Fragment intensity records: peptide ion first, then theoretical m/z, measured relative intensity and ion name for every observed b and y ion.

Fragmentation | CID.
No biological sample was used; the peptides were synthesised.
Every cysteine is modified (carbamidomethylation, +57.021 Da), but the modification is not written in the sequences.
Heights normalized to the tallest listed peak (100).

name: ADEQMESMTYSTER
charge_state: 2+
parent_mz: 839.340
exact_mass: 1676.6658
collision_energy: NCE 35
Mz: [304.162, 316.114, 405.209, 444.173, 444.200, 492.241, 552.237, 575.213, 617.758, 655.305, 681.787, 704.256, 746.308, 756.352, 791.288, 803.822, 887.393, 922.328, 974.425, 1023.376, 1103.467, 1186.439, 1234.508, 1273.471, 1362.566, 1374.519, 1503.561]
RelativeIntensity: [5, 5, 18, 10, 10, 76, 1, 24, 1, 59, 15, 37, 12, 76, 19, 10, 41, 26, 100, 27, 77, 32, 46, 12, 8, 3, 3]
label: ["y2", "b3", "y3", "b4", "y7^2+", "y4", "y9^2+", "b5", "y10^2+", "y5", "y11^2+", "b6", "y12^2+", "y6", "b7", "y13^2+", "y7", "b8", "y8", "b9", "y9", "b10", "y10", "b11", "y11", "b12", "b13"]

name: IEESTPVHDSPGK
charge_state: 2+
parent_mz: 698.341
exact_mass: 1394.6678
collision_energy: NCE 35
Mz: [204.134, 243.134, 301.187, 320.656, 370.190, 372.177, 388.219, 418.717, 447.222, 459.209, 469.241, 503.246, 504.735, 512.757, 548.251, 560.256, 577.278, 596.778, 625.288, 640.305, 641.799, 657.309, 739.373, 756.377, 836.426, 893.436, 937.474, 1008.463, 1024.506, 1095.495, 1153.548, 1192.548, 1249.570, 1282.591]
RelativeIntensity: [1, 13, 10, 1, 3, 9, 16, 4, 1, 2, 2, 11, 1, 3, 1, 5, 33, 1, 1, 17, 15, 1, 4, 1, 100, 9, 17, 19, 22, 14, 21, 1, 2, 1]
label: ["y2", "b2", "y3", "y6^2+", "y7^2+", "b3", "y4", "y8^2+", "b8^2+", "b4", "y9^2+", "y5", "b9^2+", "y10^2+", "b10^2+", "b5", "y11^2+", "b11^2+", "b12^2+", "y6", "y12^2+", "b6", "y7", "b7", "y8", "b8", "y9", "b9", "y10", "b10", "y11", "b11", "b12", "y12"]

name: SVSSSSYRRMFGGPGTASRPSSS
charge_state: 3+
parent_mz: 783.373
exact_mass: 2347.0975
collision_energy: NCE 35
Mz: [267.138, 274.140, 280.114, 346.172, 361.172, 377.167, 425.207, 448.204, 473.733, 502.244, 505.754, 530.755, 533.268, 535.236, 571.275, 604.289, 620.300, 669.809, 673.320, 691.337, 698.299, 701.830, 750.357, 778.867, 792.385, 825.910, 829.391, 849.406, 854.400, 864.910, 907.442, 908.426, 946.459, 986.476, 994.474, 1003.480, 1010.501, 1060.502, 1078.519, 1081.506, 1141.542, 1207.570, 1288.610, 1338.611, 1345.632, 1402.653, 1494.712, 1499.706, 1556.727, 1657.775, 1728.812, 1815.844]
RelativeIntensity: [2, 6, 3, 1, 1, 19, 5, 1, 9, 1, 22, 3, 14, 4, 13, 7, 33, 11, 32, 41, 100, 32, 14, 1, 18, 5, 35, 32, 12, 48, 1, 57, 49, 95, 8, 23, 7, 88, 9, 14, 1, 20, 1, 13, 12, 1, 1, 1, 1, 1, 1, 1]
label: ["y5^2+", "b3", "y3", "y7^2+", "b4", "y4", "y9^2+", "b5", "y10^2+", "y11^2+", "b9^2+", "y12^2+", "y5", "b6", "b10^2+", "y13^2+", "y6", "y14^2+", "b12^2+", "y7", "b7", "b13^2+", "b14^2+", "b15^2+", "y8", "y16^2+", "b16^2+", "y9", "b8", "b17^2+", "y17^2+", "b18^2+", "y10", "b19^2+", "y19^2+", "y11", "b9", "y12", "b21^2+", "y21^2+", "b10", "y13", "b11", "y14", "b12", "b13", "y15", "b14", "b15", "b16", "b17", "b18"]

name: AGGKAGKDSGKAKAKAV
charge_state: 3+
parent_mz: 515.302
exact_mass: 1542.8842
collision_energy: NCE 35
Mz: [159.113, 186.087, 189.123, 194.631, 294.197, 314.182, 317.218, 343.185, 358.245, 385.219, 386.701, 386.756, 388.255, 415.212, 430.272, 442.241, 479.259, 487.785, 570.336, 578.825, 580.343, 587.388, 614.344, 615.862, 678.391, 679.909, 685.363, 708.420, 713.910, 715.482, 772.395, 772.504, 859.536, 957.511, 974.563]
RelativeIntensity: [1, 8, 7, 1, 2, 6, 2, 11, 1, 8, 5, 5, 6, 1, 100, 10, 32, 19, 7, 15, 19, 27, 17, 48, 39, 7, 33, 8, 10, 4, 5, 5, 1, 2, 1]
label: ["y3^2+", "b3", "y2", "y4^2+", "y6^2+", "b4", "y3", "b8^2+", "y7^2+", "b5", "b9^2+", "y8^2+", "y4", "b10^2+", "y9^2+", "b6", "b11^2+", "y10^2+", "b7", "b13^2+", "y12^2+", "y6", "b14^2+", "y13^2+", "b15^2+", "y14^2+", "b8", "y15^2+", "b16^2+", "y7", "b9", "y8", "y9", "b11", "y10"]

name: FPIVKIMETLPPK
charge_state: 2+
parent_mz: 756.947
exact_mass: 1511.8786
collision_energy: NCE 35
Mz: [244.166, 245.128, 341.218, 358.213, 408.220, 454.302, 457.281, 528.810, 530.299, 555.350, 578.344, 585.376, 634.886, 635.367, 683.412, 683.894, 684.393, 698.460, 815.433, 829.500, 928.517, 958.543, 1056.612, 1059.591, 1155.681, 1172.675, 1268.765, 1269.728, 1365.817, 1366.780]
RelativeIntensity: [13, 5, 98, 15, 1, 15, 28, 10, 4, 24, 10, 19, 28, 28, 45, 45, 26, 25, 43, 15, 75, 21, 78, 22, 73, 100, 20, 17, 6, 5]
label: ["y2", "b2", "y3", "b3", "y7^2+", "y4", "b4", "y9^2+", "b9^2+", "y5", "y10^2+", "b5", "y11^2+", "b11^2+", "y12^2+", "b12^2+", "y6", "b6", "y7", "b7", "y8", "b8", "y9", "b9", "y10", "b10", "y11", "b11", "y12", "b12"]

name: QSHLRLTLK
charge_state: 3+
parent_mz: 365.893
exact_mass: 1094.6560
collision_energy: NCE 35
Mz: [147.113, 181.126, 216.098, 260.197, 311.675, 315.719, 353.157, 368.217, 372.261, 418.741, 440.790, 466.241, 474.329, 475.283, 484.306, 630.430, 735.426, 743.514, 836.474]
RelativeIntensity: [27, 1, 6, 11, 2, 29, 13, 1, 43, 6, 53, 96, 9, 100, 39, 1, 1, 1, 1]
label: ["y1", "y3^2+", "b2", "y2", "b5^2+", "y5^2+", "b3", "b6^2+", "y6^2+", "b7^2+", "y7^2+", "b4", "y4", "b8^2+", "y8^2+", "y5", "b6", "y6", "b7"]

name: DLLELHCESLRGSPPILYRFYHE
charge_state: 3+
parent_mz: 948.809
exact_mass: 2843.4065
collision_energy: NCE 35
Mz: [285.119, 298.129, 342.202, 361.198, 376.180, 441.213, 448.183, 457.711, 471.245, 514.253, 549.250, 584.329, 595.251, 619.322, 667.848, 683.843, 711.364, 712.354, 721.388, 739.875, 751.352, 755.870, 804.396, 817.926, 852.922, 874.468, 881.419, 909.464, 914.416, 917.984, 966.006, 982.505, 1010.461, 1027.500, 1047.538, 1062.520, 1097.493, 1125.589, 1140.584, 1199.123, 1210.577, 1237.636, 1252.113, 1280.655, 1334.689, 1366.678, 1421.721, 1423.700, 1478.743, 1510.732, 1634.844, 1817.921, 1931.005]
RelativeIntensity: [2, 1, 5, 1, 1, 1, 2, 1, 11, 1, 1, 6, 4, 7, 68, 9, 3, 9, 13, 4, 5, 34, 6, 14, 5, 11, 7, 10, 16, 36, 3, 23, 7, 10, 3, 100, 5, 3, 5, 2, 2, 18, 69, 21, 26, 1, 1, 2, 4, 14, 1, 1, 1]
label: ["y2", "y4^2+", "b3", "b6^2+", "y5^2+", "b7^2+", "y3", "y6^2+", "b4", "y7^2+", "b9^2+", "b5", "y4", "y9^2+", "y10^2+", "b11^2+", "y11^2+", "b12^2+", "b6", "y12^2+", "y5", "b13^2+", "b14^2+", "y13^2+", "b15^2+", "y14^2+", "b7", "b16^2+", "y6", "y15^2+", "b17^2+", "y16^2+", "b8", "y7", "b18^2+", "y17^2+", "b9", "b19^2+", "y8", "b20^2+", "b10", "y9", "y20^2+", "b21^2+", "y10", "b11", "y11", "b12", "y12", "b13", "y13", "b16", "b17"]

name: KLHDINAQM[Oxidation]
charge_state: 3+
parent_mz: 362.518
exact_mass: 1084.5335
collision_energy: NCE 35
Mz: [166.053, 190.126, 242.186, 247.640, 294.112, 304.182, 361.203, 379.245, 396.722, 422.685, 460.751, 479.192, 479.227, 494.272, 592.276, 607.356, 721.399, 792.436]
RelativeIntensity: [20, 1, 1, 1, 1, 5, 1, 1, 16, 1, 100, 2, 2, 1, 1, 1, 1, 1]
label: ["y1", "b3^2+", "b2", "b4^2+", "y2", "b5^2+", "b6^2+", "b3", "b7^2+", "y7^2+", "b8^2+", "y4", "y8^2+", "b4", "y5", "b5", "b6", "b7"]

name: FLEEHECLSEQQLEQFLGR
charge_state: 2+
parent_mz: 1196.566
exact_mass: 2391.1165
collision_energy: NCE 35
Mz: [345.224, 390.202, 492.293, 519.245, 559.801, 573.250, 620.352, 624.323, 656.304, 701.801, 724.381, 749.394, 765.830, 785.346, 804.396, 822.372, 862.478, 937.447, 945.377, 950.923, 990.537, 1001.968, 1024.457, 1058.461, 1066.489, 1080.999, 1109.510, 1118.595, 1123.031, 1145.493, 1247.638, 1274.536, 1334.670, 1402.594, 1447.754, 1530.653, 1607.785, 1643.737, 1736.827, 1772.780, 1873.886, 1900.838]
RelativeIntensity: [3, 1, 18, 2, 1, 1, 31, 1, 20, 1, 1, 45, 1, 38, 1, 1, 40, 48, 28, 4, 31, 26, 2, 56, 16, 1, 1, 51, 6, 20, 33, 25, 100, 22, 33, 18, 71, 20, 42, 24, 7, 13]
label: ["y3", "b3", "y4", "b4", "y9^2+", "b9^2+", "y5", "y10^2+", "b5", "b11^2+", "y12^2+", "y6", "b12^2+", "b6", "y13^2+", "b13^2+", "y7", "y15^2+", "b7", "b15^2+", "y8", "y16^2+", "b16^2+", "b8", "y17^2+", "b17^2+", "b18^2+", "y9", "y18^2+", "b9", "y10", "b10", "y11", "b11", "y12", "b12", "y13", "b13", "y14", "b14", "y15", "b15"]

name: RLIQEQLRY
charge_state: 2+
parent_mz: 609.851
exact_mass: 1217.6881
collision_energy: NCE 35
Mz: [182.081, 256.171, 270.192, 290.166, 338.182, 383.277, 384.722, 441.264, 451.266, 475.259, 511.335, 519.314, 579.325, 640.378, 708.367, 768.436, 836.426, 881.520, 949.510, 1037.621, 1062.594]
RelativeIntensity: [3, 1, 3, 1, 4, 9, 1, 2, 3, 1, 16, 100, 32, 32, 5, 19, 8, 21, 10, 1, 12]
label: ["y1", "b4^2+", "b2", "y4^2+", "y2", "b3", "b6^2+", "b7^2+", "y3", "y7^2+", "b4", "b8^2+", "y4", "b5", "y5", "b6", "y6", "b7", "y7", "b8", "y8"]

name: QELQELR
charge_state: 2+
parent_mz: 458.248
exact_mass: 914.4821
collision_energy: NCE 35
Mz: [175.119, 258.108, 273.156, 288.203, 329.698, 371.193, 394.219, 417.246, 499.251, 545.304, 628.294, 658.388, 741.378, 787.431]
RelativeIntensity: [24, 15, 4, 52, 37, 19, 1, 100, 2, 46, 9, 27, 2, 2]
label: ["y1", "b2", "y4^2+", "y2", "y5^2+", "b3", "y6^2+", "y3", "b4", "y4", "b5", "y5", "b6", "y6"]

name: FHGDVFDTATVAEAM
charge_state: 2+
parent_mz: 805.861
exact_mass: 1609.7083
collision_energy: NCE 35
Mz: [285.135, 342.156, 350.138, 421.175, 457.183, 460.201, 495.719, 520.244, 546.243, 556.251, 595.777, 621.291, 631.296, 692.328, 695.817, 703.320, 731.336, 793.376, 818.347, 908.403, 919.394, 990.432, 1055.471, 1091.479, 1154.540, 1190.548, 1261.585, 1269.567, 1326.588, 1390.627, 1461.664]
RelativeIntensity: [1, 1, 5, 21, 2, 1, 1, 7, 3, 9, 6, 12, 18, 8, 66, 12, 100, 5, 12, 4, 13, 30, 5, 22, 2, 82, 31, 1, 1, 21, 2]
label: ["b2", "b3", "y3", "y4", "b4", "b8^2+", "b9^2+", "y5", "b10^2+", "b5", "b11^2+", "y6", "b12^2+", "y7", "b13^2+", "b6", "b14^2+", "y8", "b7", "y9", "b8", "b9", "y10", "b10", "y11", "b11", "b12", "y12", "y13", "b13", "b14"]